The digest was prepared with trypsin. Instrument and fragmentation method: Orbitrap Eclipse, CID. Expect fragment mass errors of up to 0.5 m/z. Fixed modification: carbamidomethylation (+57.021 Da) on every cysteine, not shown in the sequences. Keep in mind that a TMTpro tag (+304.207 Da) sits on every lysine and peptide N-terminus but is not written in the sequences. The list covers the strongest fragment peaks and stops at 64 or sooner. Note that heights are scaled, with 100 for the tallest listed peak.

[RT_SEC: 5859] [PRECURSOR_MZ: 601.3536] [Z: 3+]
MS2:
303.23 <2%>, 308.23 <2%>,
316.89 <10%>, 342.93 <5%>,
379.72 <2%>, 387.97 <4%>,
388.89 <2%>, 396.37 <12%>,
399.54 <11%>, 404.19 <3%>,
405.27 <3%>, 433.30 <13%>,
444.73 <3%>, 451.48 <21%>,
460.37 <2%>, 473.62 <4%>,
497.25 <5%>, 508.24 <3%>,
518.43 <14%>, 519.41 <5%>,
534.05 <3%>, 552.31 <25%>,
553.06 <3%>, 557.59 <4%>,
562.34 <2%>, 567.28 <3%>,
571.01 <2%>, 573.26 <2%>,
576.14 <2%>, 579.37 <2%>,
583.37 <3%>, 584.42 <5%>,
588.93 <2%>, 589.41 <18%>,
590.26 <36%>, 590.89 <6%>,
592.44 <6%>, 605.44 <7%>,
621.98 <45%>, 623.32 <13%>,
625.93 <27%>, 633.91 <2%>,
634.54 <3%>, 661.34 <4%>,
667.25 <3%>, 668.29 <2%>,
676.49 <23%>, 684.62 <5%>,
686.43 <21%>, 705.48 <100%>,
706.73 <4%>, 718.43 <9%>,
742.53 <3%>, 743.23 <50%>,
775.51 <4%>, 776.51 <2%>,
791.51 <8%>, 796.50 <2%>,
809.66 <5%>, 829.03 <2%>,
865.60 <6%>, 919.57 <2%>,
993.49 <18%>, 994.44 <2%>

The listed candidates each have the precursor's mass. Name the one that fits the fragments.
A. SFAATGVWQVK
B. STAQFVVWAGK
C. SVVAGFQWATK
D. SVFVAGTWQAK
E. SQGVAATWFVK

The peptide is SVVAGFQWATK (C). Matched b and y ions by option: 2 for A, 4 for B, 12 for C, 4 for D and 4 for E.

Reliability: near certain
Peak labels: 433.30 b6(2+) or y1-H2O | 451.48 y1 | 552.31 y2 | 590.26 b3 or b8(2+) | 605.44 y3-H2O | 623.32 y3 | 625.93 b9(2+) | 661.34 b4 | 676.49 b10(2+) | 705.48 y10(2+) | 718.43 b5 | 791.51 y4-H2O | 865.60 b6 | 993.49 b7 | 994.44 b7 iso1